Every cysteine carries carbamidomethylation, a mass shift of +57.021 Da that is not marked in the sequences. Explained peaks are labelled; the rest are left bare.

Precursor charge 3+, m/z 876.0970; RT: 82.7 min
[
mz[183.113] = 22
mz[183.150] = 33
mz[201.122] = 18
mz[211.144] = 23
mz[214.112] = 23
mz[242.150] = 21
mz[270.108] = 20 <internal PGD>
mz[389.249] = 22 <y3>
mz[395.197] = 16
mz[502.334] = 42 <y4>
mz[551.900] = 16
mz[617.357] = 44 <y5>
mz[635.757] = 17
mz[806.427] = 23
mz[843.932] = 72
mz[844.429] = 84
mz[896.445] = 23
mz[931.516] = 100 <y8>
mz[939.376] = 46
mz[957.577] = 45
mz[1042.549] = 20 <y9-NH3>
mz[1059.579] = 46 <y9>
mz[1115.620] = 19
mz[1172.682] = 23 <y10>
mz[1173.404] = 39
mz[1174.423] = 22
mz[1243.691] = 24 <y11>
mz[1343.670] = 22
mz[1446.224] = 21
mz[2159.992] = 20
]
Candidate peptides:
  SM(ox)PGDYYEVDPIALQSQVDILTR | fairly confident
Molecular formula: C115H180N28O40S | Theoretical neutral mass: 2625.2632 Da | Precursor error: +2.3 ppm | Bonds covered: 7 of 22 | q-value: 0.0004 | Protein's organism: Aspergillus brasiliensis | Order not fixed by the main ion series: S1-I12, S16-V18, L21-R23

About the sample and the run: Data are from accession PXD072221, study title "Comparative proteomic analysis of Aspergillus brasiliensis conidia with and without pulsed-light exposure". The specimen is from Aspergillus brasiliensis CBS 101740. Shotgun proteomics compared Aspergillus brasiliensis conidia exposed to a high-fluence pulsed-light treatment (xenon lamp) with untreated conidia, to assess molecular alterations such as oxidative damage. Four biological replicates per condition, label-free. Experimental condition: strain: CBS 101740; material: conidia; treatment: untreated control; dose: 0 J/cm2. For digestion, trypsin was used. For these measurements the instrument was Q Exactive HF.